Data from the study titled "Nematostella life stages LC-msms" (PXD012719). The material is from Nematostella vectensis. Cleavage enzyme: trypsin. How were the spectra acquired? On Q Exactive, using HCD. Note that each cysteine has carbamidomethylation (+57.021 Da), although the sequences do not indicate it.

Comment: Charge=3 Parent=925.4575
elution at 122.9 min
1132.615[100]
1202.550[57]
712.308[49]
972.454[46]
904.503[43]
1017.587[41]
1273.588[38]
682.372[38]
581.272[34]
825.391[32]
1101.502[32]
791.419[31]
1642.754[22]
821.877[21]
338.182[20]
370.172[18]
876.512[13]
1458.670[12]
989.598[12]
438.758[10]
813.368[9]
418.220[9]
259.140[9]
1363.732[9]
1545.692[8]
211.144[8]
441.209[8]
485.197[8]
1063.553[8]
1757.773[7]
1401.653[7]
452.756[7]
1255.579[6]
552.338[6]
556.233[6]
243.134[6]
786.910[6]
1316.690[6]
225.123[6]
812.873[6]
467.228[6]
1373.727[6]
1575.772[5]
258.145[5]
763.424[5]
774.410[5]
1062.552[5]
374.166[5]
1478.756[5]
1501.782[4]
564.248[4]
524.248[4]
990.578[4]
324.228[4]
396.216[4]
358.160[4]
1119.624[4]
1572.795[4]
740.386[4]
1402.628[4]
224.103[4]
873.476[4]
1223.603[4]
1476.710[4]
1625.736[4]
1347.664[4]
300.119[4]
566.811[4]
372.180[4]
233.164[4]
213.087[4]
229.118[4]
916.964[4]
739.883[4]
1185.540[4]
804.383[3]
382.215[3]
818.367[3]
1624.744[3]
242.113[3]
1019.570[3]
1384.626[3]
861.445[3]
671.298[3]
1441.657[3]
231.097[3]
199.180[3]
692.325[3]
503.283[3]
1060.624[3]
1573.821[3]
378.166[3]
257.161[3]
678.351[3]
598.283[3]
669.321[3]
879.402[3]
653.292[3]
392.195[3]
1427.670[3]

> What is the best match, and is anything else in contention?
FNRYPLIIDPSGQATEFIMNEYR (confidence 0.99)

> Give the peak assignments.
| m/z | ion |
|---|---|
| 338.182 | y2 |
| 467.228 | y3 |
| 712.308 | y5 |
| 825.391 | y6 |
| 972.454 | y7 |
| 1101.502 | y8 |
| 1202.550 | y9 |
| 1273.588 | y10 |
| 1401.653 | y11 |
| 1458.670 | y12 |
| 1545.692 | y13 |
| 1642.754 | y14 |
| 821.877 | y14²⁺ |
| 1757.773 | y15 |
| 879.402 | y15²⁺ |
| 418.220 | b3 |
| 581.272 | b4 |
| 791.419 | b6 |
| 396.216 | b6²⁺ |
| 904.503 | b7 |
| 452.756 | b7²⁺ |
| 1017.587 | b8 |
| 1132.615 | b9 |
| 566.811 | b9²⁺ |
| 1316.690 | b11 |
| 1373.727 | b12 |
| 1501.782 | b13 |
| 1572.795 | b14 |
| 786.910 | b14²⁺ |
| 1185.540 | y9-NH3 |
| 1255.579 | y10-H2O |
| 1384.626 | y11-NH3 |
| 692.325 | y11-H2O²⁺ |
| 1441.657 | y12-NH3 |
| 1624.744 | y14-H2O |
| 1625.736 | y14-NH3 |
| 812.873 | y14-H2O²⁺ |
| 813.368 | y14-NH3²⁺ |
| 564.248 | b4-NH3 |
| 678.351 | b12-H2O²⁺ |
| 763.424 | a6 |
| 876.512 | a7 |
| 989.598 | a8 |
| 211.144 | int. PL |
| 213.087 | int. DP |
| 224.103 | int. PSG-H2O |
| 229.118 | int. ID |
| 231.097 | int. TE |
| 242.113 | int. PSG |
| 300.119 | int. DPS |
| 324.228 | int. PLI |
| 370.172 | int. PSGQ |
| 378.166 | int. TEF |
| 441.209 | int. PSGQA |
| 552.338 | int. PLIID |

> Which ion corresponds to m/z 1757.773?
m/z 1757.773, ion y15, the last 15 residues (DPSGQATEFIMNEYR), charge 1+.

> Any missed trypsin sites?
1 missed: after R3.